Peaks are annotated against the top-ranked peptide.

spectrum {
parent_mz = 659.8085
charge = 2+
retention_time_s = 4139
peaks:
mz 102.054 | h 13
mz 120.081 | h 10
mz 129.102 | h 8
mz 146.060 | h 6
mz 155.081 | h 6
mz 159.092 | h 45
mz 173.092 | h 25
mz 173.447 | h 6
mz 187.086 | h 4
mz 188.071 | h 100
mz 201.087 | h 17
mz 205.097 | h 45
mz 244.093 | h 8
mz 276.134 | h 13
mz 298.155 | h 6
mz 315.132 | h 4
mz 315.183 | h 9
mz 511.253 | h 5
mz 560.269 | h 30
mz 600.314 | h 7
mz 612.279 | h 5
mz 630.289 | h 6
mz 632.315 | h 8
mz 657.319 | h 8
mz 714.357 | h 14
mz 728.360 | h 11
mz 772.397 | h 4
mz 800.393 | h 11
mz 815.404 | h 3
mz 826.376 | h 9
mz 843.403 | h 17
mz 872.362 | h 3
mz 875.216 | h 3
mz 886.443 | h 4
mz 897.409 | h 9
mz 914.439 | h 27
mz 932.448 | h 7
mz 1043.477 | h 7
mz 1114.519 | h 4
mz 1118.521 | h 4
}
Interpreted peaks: 205.097 is y(1)+ +W, 276.134 is y(2)+ +A, 932.448 is y(8)+, 1118.521 is y(9)+ +W, 201.087 is b(2)+ +AE, 630.289 is b(5)+ +WKD, 800.393 is b(7)+ +GL, 914.439 is b(8)+ +N, 1043.477 is b(9)+ +E, 1114.519 is b(10)+ +A, 187.086 is y(1)-H2O+, 612.279 is b(5)-H2O+, 897.409 is b(8)-NH3+, 173.092 is a(2)+, 772.397 is a(7)+, 886.443 is a(8)+, 244.093 is NE internal, 315.132 is NEA internal, 315.183 is WK internal, 102.054 is E immonium, 159.092 is W immonium
ID: AEWKDGLNEAW, 0.99
Modifications: none
Molecular formula: C60H83N15O19
Calculated mass: 1317.5990 Da
Precursor error: +2.6 ppm
Backbone bonds with an ion: 7 of 10
Observed mass: 1317.602 Da
Order not fixed by the main ion series: A1-E2, K4-D5, G6-L7

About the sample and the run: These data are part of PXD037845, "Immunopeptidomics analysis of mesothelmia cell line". Sample origin: Homo sapiens. Which protease was used? None; the peptides were measured undigested. Analysis was carried out on Orbitrap Fusion.